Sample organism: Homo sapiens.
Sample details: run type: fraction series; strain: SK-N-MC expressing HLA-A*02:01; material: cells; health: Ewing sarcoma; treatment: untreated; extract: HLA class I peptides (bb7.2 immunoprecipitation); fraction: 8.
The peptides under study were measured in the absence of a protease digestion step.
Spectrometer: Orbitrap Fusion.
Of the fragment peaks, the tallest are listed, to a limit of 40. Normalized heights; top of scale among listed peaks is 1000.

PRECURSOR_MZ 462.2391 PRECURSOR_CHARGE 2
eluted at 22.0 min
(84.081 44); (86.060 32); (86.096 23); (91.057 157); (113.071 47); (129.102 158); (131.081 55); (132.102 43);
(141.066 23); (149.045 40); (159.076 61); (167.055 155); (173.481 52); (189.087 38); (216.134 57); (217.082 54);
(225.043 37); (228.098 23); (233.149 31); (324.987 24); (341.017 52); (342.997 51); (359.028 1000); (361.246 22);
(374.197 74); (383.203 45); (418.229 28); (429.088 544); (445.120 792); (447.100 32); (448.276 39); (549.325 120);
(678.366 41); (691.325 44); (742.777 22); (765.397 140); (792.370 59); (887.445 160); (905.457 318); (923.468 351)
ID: GTSETSKTL, near certain, 99%
Calculated mass: 922.4607 Da | Intensity explained: 24% | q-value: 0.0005 | Order taken from the database: G1-T2
Interpreted peaks:
84.081	imm. K-NH3
86.096	imm. L/I
131.081	a2
132.102	y1
141.066	b2-H2O
159.076	b2
228.098	b3-H2O
233.149	y2
361.246	y3
374.197	y7-H2O(2+)
383.203	y7(2+)
448.276	y4
549.325	y5
678.366	y6
691.325	b7
765.397	y7
792.370	b8
923.468	precursor